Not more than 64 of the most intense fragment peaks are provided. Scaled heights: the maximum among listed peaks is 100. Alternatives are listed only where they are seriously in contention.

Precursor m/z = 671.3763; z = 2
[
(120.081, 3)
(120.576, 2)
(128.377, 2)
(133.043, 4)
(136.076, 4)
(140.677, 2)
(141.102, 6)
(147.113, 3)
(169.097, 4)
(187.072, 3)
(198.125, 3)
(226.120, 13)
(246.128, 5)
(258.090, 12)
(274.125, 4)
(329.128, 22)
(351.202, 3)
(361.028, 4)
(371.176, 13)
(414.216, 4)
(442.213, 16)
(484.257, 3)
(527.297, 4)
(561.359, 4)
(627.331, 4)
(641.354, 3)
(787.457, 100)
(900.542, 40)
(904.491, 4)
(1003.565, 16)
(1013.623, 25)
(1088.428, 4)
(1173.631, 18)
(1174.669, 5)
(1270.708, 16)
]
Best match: APC(cam)IIPELSTLK
How sure: 99%
Calculated monoisotopic mass: 1340.7374 Da
Intensity explained: 75%
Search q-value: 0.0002
Interpreted peaks: 133.043 is imm C(cam), 141.102 is a2, 147.113 is y1, 169.097 is b2, 246.128 is internal-C(cam)I-CO, 258.090 is internal-PC(cam), 274.125 is internal-C(cam)I, 329.128 is b3, 371.176 is internal-PC(cam)I, 414.216 is a4, 442.213 is b4, 484.257 is internal-PC(cam)II, 561.359 is y5, 641.354 is internal-PELSTL, 787.457 is y7, 900.542 is y8, 1013.623 is y9, 1270.708 is y11

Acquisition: Species in the dataset: Spodoptera frugiperda and Trichoplusia ni. Conditions of this sample: strain: High Five; material: cells; extract: tryptic peptides, high pH reversed-phase prefractionated; method: MaxQuant Andromeda peak list, HCD FTMS. The protein sample was treated with trypsin for digestion. Fragment m/z values are singly charged equivalents where a charge could be assigned, and as recorded otherwise.